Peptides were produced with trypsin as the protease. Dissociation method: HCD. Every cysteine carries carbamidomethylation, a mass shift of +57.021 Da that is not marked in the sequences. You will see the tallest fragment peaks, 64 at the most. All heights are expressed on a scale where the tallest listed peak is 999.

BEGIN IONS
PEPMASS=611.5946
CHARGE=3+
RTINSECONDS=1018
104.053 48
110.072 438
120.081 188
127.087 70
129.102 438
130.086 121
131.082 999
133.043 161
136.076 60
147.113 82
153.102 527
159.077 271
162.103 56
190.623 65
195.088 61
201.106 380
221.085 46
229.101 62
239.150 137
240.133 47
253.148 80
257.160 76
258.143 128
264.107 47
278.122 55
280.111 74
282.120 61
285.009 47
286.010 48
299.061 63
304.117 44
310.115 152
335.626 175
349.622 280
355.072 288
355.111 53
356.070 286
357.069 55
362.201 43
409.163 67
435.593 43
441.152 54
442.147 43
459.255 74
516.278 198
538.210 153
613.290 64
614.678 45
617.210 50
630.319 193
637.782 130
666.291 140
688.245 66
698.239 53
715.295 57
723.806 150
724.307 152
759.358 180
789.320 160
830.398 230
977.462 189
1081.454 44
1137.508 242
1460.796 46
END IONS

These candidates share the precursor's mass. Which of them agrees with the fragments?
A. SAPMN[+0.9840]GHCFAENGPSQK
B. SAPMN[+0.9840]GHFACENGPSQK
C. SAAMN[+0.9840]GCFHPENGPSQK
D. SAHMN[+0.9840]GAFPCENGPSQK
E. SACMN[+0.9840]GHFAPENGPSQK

A fits best. Matched b and y ions stand at 14 for A, 12 for B, 7 for C, 8 for D and 7 for E.

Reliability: near certain, 99%
Ions assigned: a2 (131.082) | immonium H (110.072) | y1-H2O (129.102) | int(PM-CO) (201.106) | b2 (159.077) | y10 (1137.508) | y8 (830.398) | y5 (516.278) | y6 (630.319) | y9 (977.462) | immonium F (120.081) | y7 (759.358) | immonium C(cam) (133.043) | y14++ (789.320) | int(PMN[+0.9840]GH) (538.210) | y13++ isotope (724.307) | int(N[+0.9840]GH) (310.115) | y13++ (723.806) | y12++ (666.291) | y11++ (637.782) | y2-NH3 (258.143) | y1-NH3 (130.086) | y1 (147.113) | y2-H2O (257.160) | y4 (459.255) | y6-NH3 (613.290) | int(PM) (229.101) | int(GH) (195.088) | y13-NH3++ (715.295) | int(MN[+0.9840]GH) (441.152) | int(PMN[+0.9840]GHC) (698.239) | immonium M (104.053) | y3 (362.201)